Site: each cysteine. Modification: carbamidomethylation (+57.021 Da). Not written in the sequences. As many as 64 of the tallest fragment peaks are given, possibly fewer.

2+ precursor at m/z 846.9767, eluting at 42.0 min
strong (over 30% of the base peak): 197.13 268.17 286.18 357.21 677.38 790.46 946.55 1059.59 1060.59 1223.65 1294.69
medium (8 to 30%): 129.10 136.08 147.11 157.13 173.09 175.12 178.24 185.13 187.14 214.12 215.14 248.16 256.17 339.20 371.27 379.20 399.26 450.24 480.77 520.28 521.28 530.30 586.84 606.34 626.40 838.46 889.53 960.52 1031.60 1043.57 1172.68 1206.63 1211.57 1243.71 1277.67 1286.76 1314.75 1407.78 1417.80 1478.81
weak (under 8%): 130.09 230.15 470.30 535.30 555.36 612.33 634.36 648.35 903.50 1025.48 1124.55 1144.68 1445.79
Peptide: ITAIAYNGVLAAMTKR, probability 0.99
Mods: none; Monoisotopic mass: 1691.9393 Da; Precursor mass error: -0.2 ppm; Intensity explained: 69%; Cleavages seen: 12 of 15; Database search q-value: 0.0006; Precursor neutral mass: 1691.939 Da; Residues the ladder does not order: I1-T2, M13-K15
Peak assignments:
136.08	imm Y
157.13	internal-AI-CO
173.09	internal-TA
175.12	y1
185.13	internal-AI
187.14	a2
197.13	b2-H2O
215.14	b2
230.15	internal-TK
256.17	internal-AIA
268.17	b3-H2O
286.18	b3
357.21	internal-TAIA
371.27	a4
399.26	b4
470.30	b5
535.30	y4
606.34	y5
612.33	y11²⁺
677.38	y6
790.46	y7
838.46	p-NH3²⁺
889.53	y8
946.55	y9
1043.57	y10-NH3
1060.59	y10
1206.63	y11-NH3
1223.65	y11
1277.67	y12-NH3
1294.69	y12
1407.78	y13
1478.81	y14

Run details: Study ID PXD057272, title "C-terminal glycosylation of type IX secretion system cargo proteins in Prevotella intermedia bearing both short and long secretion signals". Organism(s): Prevotella intermedia ATCC 25611 = DSM 20706. The peptides result from digestion with trypsin. Analysis was carried out on Orbitrap Fusion Lumos.